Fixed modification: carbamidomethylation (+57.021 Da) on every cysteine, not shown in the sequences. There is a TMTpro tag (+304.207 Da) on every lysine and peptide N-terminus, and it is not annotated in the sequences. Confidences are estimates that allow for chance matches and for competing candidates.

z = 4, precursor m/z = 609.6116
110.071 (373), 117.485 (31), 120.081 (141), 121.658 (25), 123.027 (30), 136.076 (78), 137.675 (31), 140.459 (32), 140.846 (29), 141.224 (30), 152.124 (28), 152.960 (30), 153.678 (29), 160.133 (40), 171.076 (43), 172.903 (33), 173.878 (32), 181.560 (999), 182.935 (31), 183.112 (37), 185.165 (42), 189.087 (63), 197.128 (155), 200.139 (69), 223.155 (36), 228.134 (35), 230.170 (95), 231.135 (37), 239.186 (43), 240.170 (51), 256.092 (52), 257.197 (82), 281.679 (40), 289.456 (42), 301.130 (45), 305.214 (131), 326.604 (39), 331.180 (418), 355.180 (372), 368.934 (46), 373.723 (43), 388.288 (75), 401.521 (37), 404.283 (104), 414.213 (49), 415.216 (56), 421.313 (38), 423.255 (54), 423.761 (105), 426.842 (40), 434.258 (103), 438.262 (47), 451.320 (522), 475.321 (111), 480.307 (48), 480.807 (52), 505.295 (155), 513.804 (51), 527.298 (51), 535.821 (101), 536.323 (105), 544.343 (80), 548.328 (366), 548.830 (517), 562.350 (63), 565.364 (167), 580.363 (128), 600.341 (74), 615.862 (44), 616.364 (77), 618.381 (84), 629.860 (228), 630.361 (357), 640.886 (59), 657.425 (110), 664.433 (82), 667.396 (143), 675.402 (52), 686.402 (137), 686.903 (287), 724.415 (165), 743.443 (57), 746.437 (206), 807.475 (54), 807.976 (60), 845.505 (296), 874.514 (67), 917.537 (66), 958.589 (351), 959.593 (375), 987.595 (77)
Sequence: EAIGAVIHYLLQVGSEK [almost certain]
Mods: only the fixed ones
Calculated monoisotopic mass: 2434.4081 Da
Precursor mass error: +3.8 ppm
Matched intensity: 38%
Backbone bonds with an ion: 14 of 16
Protein: Neurochondrin (NCDN, Q9UBB6)
Position in protein: 370-386
Species: Homo sapiens
Fragment annotation: y1 at 451.320, y2 at 580.363, y3 at 667.396, y4 at 724.415, b1 at 434.258, b2 at 505.295, b3 at 618.381, b4 at 675.402, b5 at 746.437, b6 at 845.505, b7 at 958.589, b8^2+ at 548.328, b9^2+ at 629.860, b10^2+ at 686.402, y2-H2O at 562.350, y2-H2O^2+ at 281.679, internal-GAV at 228.134, internal-IHY at 414.213, internal-IHYL at 527.298, imm. H at 110.071, imm. Y at 136.076, tag ion at 305.214, b7 13C at 959.593

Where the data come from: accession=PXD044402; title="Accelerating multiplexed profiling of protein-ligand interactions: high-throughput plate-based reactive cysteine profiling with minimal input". Organism(s): Homo sapiens. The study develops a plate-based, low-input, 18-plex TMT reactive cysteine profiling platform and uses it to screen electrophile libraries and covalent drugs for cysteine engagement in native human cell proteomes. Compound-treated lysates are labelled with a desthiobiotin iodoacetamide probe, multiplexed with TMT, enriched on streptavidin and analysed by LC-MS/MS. The sample: strain: HEK293T; material: cell lysate; extract: DBIA-labelled cysteine peptides, streptavidin enrichment. enzyme=trypsin. Spectra were acquired by HCD fragmentation; the instrument was Orbitrap Eclipse.